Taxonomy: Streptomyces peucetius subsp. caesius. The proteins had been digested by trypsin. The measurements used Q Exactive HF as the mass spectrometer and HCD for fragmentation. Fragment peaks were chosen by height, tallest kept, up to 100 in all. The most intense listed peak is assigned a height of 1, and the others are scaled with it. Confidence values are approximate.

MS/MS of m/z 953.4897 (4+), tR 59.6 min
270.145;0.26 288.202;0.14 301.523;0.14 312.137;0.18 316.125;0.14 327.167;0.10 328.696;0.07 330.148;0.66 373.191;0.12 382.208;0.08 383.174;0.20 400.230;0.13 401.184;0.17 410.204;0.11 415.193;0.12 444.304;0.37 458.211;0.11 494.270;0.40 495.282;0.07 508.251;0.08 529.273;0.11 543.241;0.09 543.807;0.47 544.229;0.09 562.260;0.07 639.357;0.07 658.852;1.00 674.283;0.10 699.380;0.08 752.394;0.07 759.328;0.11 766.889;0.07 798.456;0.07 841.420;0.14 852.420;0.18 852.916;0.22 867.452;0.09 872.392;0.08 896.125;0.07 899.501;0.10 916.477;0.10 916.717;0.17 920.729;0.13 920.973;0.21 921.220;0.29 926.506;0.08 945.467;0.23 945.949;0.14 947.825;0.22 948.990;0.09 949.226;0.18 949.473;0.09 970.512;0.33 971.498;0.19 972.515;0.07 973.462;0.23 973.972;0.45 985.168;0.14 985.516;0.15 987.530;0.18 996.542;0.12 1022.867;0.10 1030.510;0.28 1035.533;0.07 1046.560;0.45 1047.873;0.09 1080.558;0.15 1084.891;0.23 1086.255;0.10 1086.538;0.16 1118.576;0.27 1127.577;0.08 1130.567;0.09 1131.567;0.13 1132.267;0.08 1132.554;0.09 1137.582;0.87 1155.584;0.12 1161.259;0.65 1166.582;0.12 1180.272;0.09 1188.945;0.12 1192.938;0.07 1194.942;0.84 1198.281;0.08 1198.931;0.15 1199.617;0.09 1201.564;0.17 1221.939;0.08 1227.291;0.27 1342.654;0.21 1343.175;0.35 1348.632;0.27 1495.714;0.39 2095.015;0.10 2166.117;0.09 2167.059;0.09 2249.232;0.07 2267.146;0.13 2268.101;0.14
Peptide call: MPTAGTDALLRPGAQATVIGWGNTDTEVPSFPDRLR, probability 99%
Modified residues: none
Error: +3.6 ppm
Intensity explained: 67%
Stretches of unproven order: P12-A16, T17-V18, G22-N23, T24-D25, T26-E27, P29-F31, P32-D33, L35-R36
Assignments:
mz,ion
288.202,y2
444.304,y3
328.696,y5^2+
987.530,y8
494.270,y8^2+
543.807,y9^2+
658.852,y11^2+
766.889,y13^2+
852.420,y15^2+
945.467,y16^2+
973.972,y17^2+
1030.510,y18^2+
1130.567,y20^2+
1342.654,y25^2+
985.168,y27^3+
1022.867,y28^3+
1046.560,y29^3+
1084.891,y30^3+
1118.576,y31^3+
1137.582,y32^3+
1161.259,y33^3+
1194.942,y34^3+
1227.291,y35^3+
920.729,y35^4+
330.148,b3
401.184,b4
458.211,b5
674.283,b7
971.498,b10
1127.577,b11
639.357,y5-NH3
970.512,y8-NH3
312.137,b3-H2O
383.174,b4-H2O
867.452,b18-H2O^2+
1131.567,b23-NH3^2+
1495.714,b30-H2O^2+
373.191,a4
948.990,p-H2O^4+
949.226,p-NH3^4+
270.145,int. PTA
327.167,int. PTAG
543.241,int. PTAGTD
852.916,y15^2+ iso1
920.973,y35^4+ iso1
921.220,y35^4+ iso2
949.473,p-NH3^4+ iso1